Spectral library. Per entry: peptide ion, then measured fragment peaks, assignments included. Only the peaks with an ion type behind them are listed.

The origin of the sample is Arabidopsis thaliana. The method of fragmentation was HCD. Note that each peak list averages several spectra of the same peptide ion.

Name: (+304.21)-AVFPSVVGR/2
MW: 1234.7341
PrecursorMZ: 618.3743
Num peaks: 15
158.092 35 y1-NH3
175.118 100 y1
215.112 18 y2-NH3
232.138 19 y2
266.149 47 internal-PSV-H2O
284.159 50 internal-PSV
314.181 16 y3-NH3
376.245 85 b1
383.229 27 internal-PSVV
475.315 35 b2
597.331 16 y6-NH3
614.362 62 y6
622.380 25 b3
761.429 28 y7
860.499 33 y8
Match confidence: 0.99